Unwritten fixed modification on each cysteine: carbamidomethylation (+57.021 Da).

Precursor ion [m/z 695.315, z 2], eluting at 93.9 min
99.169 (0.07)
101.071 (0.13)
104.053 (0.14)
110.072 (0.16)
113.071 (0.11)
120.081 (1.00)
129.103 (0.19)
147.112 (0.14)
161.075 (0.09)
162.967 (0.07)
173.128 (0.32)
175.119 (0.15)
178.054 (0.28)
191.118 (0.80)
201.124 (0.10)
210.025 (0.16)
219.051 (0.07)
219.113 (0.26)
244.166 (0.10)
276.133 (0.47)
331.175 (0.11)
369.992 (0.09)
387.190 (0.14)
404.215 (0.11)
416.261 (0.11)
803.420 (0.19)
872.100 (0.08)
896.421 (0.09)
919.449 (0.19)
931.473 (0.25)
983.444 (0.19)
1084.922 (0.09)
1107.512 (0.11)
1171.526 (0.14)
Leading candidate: AFGMSMM[Oxidation]TIQEK
How sure: toss-up, 55%
Other contenders: AFGMSM[Oxidation]MTIQEK - toss-up, 45%
Protein match: Uncharacterized protein (LtaPh_2005600, A0A640KEI6)
Observed mass: 1388.615 Da
Marked peaks (first sequence): 101.071 [Imm-Q], 104.053 [Imm-M], 120.081 [Imm-F], 129.103 [y1-H2O], 147.112 [y1], 191.118 [a2], 219.113 [b2], 276.133 [b3], 387.190 [y3-NH3], 404.215 [y3], 896.421 [y7], 919.449 [y8-CH4SO], 983.444 [y8], 1107.512 [y10-CH4SO], 1171.526 [y10]

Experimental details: Species listed for the study: Leishmania tarentolae and Trypanosoma cruzi cruzi. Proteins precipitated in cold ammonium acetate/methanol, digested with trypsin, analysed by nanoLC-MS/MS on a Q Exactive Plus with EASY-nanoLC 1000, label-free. Proteolytic enzyme: trypsin.